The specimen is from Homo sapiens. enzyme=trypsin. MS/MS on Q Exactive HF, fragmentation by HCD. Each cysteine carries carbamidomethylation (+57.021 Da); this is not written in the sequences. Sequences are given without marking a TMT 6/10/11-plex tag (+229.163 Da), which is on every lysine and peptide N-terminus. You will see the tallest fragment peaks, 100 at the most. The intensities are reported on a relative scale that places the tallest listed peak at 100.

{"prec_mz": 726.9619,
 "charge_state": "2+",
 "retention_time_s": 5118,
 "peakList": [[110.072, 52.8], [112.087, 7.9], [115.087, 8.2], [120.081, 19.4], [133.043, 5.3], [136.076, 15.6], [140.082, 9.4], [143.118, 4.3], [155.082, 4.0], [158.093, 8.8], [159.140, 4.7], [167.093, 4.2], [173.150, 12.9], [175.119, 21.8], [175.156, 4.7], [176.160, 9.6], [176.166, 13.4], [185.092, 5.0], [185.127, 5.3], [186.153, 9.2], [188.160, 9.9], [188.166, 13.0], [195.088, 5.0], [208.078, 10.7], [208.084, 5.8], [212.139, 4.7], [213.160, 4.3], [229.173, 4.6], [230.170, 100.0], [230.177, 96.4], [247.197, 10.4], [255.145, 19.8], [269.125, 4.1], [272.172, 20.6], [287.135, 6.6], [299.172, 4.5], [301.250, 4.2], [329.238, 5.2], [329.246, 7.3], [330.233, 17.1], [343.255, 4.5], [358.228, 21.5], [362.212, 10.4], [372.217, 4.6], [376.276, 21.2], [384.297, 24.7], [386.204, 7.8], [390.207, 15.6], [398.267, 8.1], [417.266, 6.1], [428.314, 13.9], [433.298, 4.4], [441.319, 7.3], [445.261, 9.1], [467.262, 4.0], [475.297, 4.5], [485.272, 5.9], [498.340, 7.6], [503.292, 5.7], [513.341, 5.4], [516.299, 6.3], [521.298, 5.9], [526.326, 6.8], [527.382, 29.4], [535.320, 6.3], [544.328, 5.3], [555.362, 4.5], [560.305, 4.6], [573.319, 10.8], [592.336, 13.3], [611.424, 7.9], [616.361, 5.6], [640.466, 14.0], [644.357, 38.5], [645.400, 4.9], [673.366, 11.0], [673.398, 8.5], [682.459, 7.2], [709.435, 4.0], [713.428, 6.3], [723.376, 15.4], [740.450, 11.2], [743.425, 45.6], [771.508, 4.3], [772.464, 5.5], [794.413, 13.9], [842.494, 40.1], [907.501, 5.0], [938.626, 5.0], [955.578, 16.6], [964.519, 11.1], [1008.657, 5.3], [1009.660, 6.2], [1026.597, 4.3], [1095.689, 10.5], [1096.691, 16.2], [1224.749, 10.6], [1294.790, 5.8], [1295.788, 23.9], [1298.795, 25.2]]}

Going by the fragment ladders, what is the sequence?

A neutral mass of 1451.909 Da follows from the precursor at m/z 726.9619 with charge 2+.

From the C-terminus, the y series, with water plus one proton (19.018) as its origin:
y1 175.119: +156.101 = R
y2 272.172: +97.053 = P
y4 498.340: +226.168 = tentatively L/I + L/I
y5 611.424: +113.084 = L/I
y? 1008.657: +397.233 = unidentified residues
y? 1095.689: +87.032 = S
Going from the last y ion to the whole peptide (MH+): 357.23 = Q with the terminal +229.16

The b series is read from the N-terminus and starts from a proton (1.007):
b1 358.228: +357.221 = Q with the terminal +229.16
b2 445.261: +87.033 = S
b3 516.299: +71.038 = A
b4 573.319: +57.020 = G
b5 644.357: +71.038 = A
b6 743.425: +99.068 = V
b7 842.494: +99.069 = V
b8 955.578: +113.084 = L/I

Result: QSAGAVVL[gap 226.168]PR, incomplete where a mass is shown. Mass does not tell L from I, so L stands for either.

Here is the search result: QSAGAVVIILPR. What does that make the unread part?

- IL: calculated 226.168, observed 226.168
Peptide mass: 1451.903 Da (calculated).

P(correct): 99%
Assigned peaks: 175.119 y1, 272.172 y2, 498.340 y4, 611.424 y5, 1008.657 y10, 1095.689 y11, 358.228 b1, 445.261 b2, 516.299 b3, 573.319 b4, 644.357 b5, 743.425 b6, 842.494 b7, 955.578 b8, 158.093 y1-NH3, 255.145 y2-NH3, 330.233 a1, 417.266 a2, 616.361 a5, 287.135 int(SAGA), 299.172 int(AGAV), 112.087 imm. R-NH3, 230.170 intact tag, 1009.660 y10 M+1